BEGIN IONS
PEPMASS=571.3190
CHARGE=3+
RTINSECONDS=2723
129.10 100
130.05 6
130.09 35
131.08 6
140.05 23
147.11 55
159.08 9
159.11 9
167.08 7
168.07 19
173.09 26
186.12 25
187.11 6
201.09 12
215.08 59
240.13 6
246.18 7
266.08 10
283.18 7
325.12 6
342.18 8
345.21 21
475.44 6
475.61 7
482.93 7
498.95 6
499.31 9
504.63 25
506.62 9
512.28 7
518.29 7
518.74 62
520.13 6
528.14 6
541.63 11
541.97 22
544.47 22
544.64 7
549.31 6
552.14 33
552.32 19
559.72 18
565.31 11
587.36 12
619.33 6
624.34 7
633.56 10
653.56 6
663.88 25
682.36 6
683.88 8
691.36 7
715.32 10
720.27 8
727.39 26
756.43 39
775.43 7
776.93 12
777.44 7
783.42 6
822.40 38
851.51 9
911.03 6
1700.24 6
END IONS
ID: AEGKEEAPGKKPMLVK (strong, 90%)
Formula: C75H130N20O23S; Theoretical neutral mass: 1710.9338 Da; Explained intensity: 38%; Species: Nematostella vectensis; Neutral mass: 1710.935 Da
Ion assignments:
147.11  y1+
246.18  y2+
587.36  y5+
499.31  y9++
663.88  y12++
756.43  y14++
504.63  y14+++
201.09  b2+
715.32  b7+
783.42  b15++
129.10  y1-H2O+
130.09  y1-NH3+
173.09  a2+
565.31  parent-H2O+++
283.18  int(PGK)
342.18  int(PML)

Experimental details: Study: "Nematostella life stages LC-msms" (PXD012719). The sample was obtained from Nematostella vectensis. The digestion used trypsin. Run on Q Exactive, fragmented with HCD.